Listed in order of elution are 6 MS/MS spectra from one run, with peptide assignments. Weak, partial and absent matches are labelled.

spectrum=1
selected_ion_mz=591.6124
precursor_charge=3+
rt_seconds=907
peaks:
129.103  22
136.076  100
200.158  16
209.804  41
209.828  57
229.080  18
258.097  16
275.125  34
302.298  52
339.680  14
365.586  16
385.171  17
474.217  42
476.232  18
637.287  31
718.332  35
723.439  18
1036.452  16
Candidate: HHQAYVNGFNQAEEK picked at isotope +1 (probable, 90%)
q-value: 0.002
Peak assignments:
136.076  Y immonium
474.217  b4
718.332  y6
275.125  b2
637.287  b5
129.103  y1-H2O
476.232  y4
385.171  b3-H2O
1036.452  y9

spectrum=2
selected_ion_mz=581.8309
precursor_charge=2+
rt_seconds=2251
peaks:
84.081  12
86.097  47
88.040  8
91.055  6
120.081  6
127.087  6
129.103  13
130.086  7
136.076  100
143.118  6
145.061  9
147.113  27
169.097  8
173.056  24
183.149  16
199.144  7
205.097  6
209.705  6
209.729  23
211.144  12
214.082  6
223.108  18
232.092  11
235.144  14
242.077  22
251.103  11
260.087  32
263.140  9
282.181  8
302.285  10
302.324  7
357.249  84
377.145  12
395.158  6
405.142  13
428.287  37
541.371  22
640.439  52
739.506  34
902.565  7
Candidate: DGSYVVLAPIK picked at isotope +1 (confident, 99%)
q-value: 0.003
Peak assignments:
136.076  Y immonium
357.249  y3
640.439  y6
86.097  L/I immonium
428.287  y4
739.506  y7
260.087  b3
147.113  y1
173.056  b2
242.077  b3-H2O
541.371  y5
223.108  SY-CO internal
183.149  PI-CO internal
235.144  YV-CO internal
405.142  b4-H2O
129.103  y1-H2O
84.081  K-NH3 immonium
211.144  PI internal
251.103  SY internal
232.092  a3
145.061  a2
263.140  YV internal
169.097  AP internal
282.181  LAP internal
88.040  a1
130.086  y1-NH3
199.144  VV internal
902.565  y8

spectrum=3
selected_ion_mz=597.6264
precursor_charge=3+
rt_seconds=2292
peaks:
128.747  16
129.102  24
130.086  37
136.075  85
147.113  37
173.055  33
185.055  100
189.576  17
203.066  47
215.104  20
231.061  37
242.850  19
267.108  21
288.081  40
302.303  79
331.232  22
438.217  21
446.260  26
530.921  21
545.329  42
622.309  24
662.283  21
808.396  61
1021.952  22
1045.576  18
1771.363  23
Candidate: DDFTEHLTTNAVDAIK picked at isotope +1 (probable, 90%)
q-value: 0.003
Peak assignments:
203.066  a2
545.329  y5
130.086  y1-NH3
231.061  b2
147.113  y1
446.260  y4
129.102  y1-H2O
331.232  y3
1045.576  y10

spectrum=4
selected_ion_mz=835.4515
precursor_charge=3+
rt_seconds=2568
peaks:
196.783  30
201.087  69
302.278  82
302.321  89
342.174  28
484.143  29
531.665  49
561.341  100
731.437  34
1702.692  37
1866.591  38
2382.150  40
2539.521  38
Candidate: AEALNQNVHAPSILDQAGIPVAFK picked at isotope +1 (possible, 60%)
Peak assignments:
561.341  y5
201.087  b2
731.437  y7
342.174  QNV internal

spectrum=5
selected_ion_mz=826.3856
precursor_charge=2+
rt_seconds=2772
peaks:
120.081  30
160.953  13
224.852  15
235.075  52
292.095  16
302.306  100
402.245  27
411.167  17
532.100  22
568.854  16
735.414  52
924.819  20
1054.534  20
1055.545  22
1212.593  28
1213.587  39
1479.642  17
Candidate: M[Oxidation]SGFGTGFDGYLGLGR picked at isotope +1 (probable, 90%)
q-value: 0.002
Peak assignments:
235.075  b2
735.414  y7
1213.587  y12 iso1
120.081  F immonium
1212.593  y12
402.245  y4
1055.545  y10 iso1
1054.534  y10
292.095  b3

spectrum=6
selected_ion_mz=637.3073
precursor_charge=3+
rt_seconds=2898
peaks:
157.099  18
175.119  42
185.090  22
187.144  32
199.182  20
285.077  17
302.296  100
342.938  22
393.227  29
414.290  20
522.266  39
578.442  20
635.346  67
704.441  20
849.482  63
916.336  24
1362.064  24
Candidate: SPGADDDGSGTVTILEAFR picked at isotope +2 (probable, 90%)
Peak assignments:
635.346  y5
849.482  y7
175.119  y1
522.266  y4
393.227  y3
185.090  b2
157.099  a2

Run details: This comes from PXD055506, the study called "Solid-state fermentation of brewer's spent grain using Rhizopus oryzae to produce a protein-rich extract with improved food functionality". The study's record names Hordeum vulgare and Rhizopus arrhizus. Proteins extracted in iST PreOmics Lyse buffer with focused ultrasonication, digested with the iST PreOmics kit; LC-MS/MS on a Q Exactive HF. The sample: treatment: solid-state fermentation with Rhizopus oryzae; material: brewer's spent grain. Digestion protease: trypsin. The measurements used Q Exactive HF as the mass spectrometer and HCD for fragmentation.